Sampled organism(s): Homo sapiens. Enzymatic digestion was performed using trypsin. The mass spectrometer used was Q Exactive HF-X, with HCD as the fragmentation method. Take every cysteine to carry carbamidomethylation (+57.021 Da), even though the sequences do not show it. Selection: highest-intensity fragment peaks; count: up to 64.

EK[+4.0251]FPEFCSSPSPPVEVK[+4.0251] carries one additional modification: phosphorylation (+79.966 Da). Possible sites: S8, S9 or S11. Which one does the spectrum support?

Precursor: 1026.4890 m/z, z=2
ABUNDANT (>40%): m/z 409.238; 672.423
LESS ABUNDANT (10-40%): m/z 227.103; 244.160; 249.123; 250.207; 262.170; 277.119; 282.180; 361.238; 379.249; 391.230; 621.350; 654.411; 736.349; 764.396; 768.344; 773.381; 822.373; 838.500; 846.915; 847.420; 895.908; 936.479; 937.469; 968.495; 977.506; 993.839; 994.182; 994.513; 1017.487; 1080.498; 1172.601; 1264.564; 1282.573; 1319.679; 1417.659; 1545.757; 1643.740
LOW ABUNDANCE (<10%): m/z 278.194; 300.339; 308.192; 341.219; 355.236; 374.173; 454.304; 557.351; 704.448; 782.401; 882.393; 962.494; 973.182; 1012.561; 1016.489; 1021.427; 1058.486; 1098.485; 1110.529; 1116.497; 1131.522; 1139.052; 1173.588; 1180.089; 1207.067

Take y8 at 936.479 and b9 at 1116.497: this evidence fits S11 and not S9. The site that agrees with y8 at 936.479 and b9 at 1116.497 is S11 and not S8. So it is S11: EK[+4.0251]FPEFCSSPS[+79.9663]PPVEVK[+4.0251].

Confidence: near certain
Ions assigned:
250.207 → y2
379.249 → y3
672.423 → y6
936.479 → y8
1110.529 → y10
1643.740 → y14
822.373 → y14^2
895.908 → y15^2
262.170 → b2
409.238 → b3
782.401 → b6
1116.497 → b9
361.238 → y3-H2O
654.411 → y6-H2O
838.500 → y8-H3PO4
1012.561 → y10-H3PO4
1172.601 → y11-H3PO4
1545.757 → y14-H3PO4
773.381 → y14-H3PO4^2
846.915 → y15-H3PO4^2
244.160 → b2-H2O
391.230 → b3-H2O
764.396 → b6-H2O
1098.485 → b9-H2O
1282.573 → b11-H3PO4
977.506 → prec-H3PO4^2
1017.487 → prec-H2O^2
227.103 → internal PE
249.123 → internal EF-CO
277.119 → internal EF
374.173 → internal FPE
847.420 → y15-H3PO4^2 isotope